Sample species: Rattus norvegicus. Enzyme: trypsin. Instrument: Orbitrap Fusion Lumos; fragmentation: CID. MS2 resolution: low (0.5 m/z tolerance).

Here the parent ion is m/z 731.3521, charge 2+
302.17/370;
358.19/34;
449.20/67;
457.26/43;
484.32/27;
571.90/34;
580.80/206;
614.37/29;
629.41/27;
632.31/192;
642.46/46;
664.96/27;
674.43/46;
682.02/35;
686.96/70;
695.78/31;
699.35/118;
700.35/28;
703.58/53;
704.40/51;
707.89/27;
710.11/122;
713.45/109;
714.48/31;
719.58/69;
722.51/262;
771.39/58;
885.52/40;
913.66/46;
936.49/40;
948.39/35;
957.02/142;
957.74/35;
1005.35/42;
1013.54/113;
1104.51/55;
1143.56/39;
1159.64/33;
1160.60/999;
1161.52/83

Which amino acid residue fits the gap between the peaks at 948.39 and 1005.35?
The difference is 56.96, which corresponds to glycine (G), residue mass 57.02.

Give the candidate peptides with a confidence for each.
(+229.16)-QVGQENQM(+15.99)PW
Confidence: firm

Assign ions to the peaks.
y2 302.17
y3 449.20
y7 948.39
y8 1005.35
y9 1104.51
b1 358.19
b2 457.26
b4 642.46
b5 771.39
b6 885.52
b7 1013.54
b8 1160.60
b8-NH3 1143.56
a4 614.37
prec-H2O++ 722.51
b8 isotope 1161.52